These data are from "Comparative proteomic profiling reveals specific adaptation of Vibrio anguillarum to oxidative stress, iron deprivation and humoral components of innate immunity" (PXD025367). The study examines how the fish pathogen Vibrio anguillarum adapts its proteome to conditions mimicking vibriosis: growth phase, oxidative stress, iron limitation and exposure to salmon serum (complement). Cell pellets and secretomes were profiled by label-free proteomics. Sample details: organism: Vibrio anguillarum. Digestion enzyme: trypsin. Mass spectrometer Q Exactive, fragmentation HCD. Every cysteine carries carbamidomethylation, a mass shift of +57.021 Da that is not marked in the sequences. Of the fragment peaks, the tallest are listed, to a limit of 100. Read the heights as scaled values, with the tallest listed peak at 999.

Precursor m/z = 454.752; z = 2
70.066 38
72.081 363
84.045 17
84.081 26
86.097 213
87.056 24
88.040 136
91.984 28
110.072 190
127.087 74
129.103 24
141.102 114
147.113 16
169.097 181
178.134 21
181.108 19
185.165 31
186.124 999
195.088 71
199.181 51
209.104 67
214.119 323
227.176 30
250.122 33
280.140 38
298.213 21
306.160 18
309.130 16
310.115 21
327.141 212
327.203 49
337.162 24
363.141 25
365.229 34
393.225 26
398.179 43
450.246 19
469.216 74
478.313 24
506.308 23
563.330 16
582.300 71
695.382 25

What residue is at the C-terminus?
Asparagine [N].

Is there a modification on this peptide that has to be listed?
None.

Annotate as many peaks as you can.
327.141 [y3 +HGN] | 398.179 [y4 +A] | 469.216 [y5 +A] | 582.300 [y6 +I] | 695.382 [y7 +I] | 214.119 [b2 +NV] | 327.203 [b3 +I] | 309.130 [y3-H2O] | 310.115 [y3-NH3] | 87.056 [a1] | 186.124 [a2] | 181.108 [internal-AH-CO] | 195.088 [internal-HG] | 199.181 [internal-II-CO] | 209.104 [internal-AH] | 227.176 [internal-II] | 280.140 [internal-AAH] | 298.213 [internal-IIA] | 337.162 [internal-AAHG] | 393.225 [internal-IAAH] | 72.081 [immonium V] | 86.097 [immonium L/I] | 110.072 [immonium H]

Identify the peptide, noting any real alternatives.
- NVIIAAHGN | secure

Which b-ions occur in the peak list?
b2 and b3.

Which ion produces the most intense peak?
Ion: a2. m/z: 186.124. Corresponds to the first 2 residues (NV), charge 1+, minus CO.

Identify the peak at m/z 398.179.
The annotation at m/z 398.179 is y4, which stands for the last 4 residues (AHGN), charge 1+.

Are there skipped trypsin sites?
No site was missed.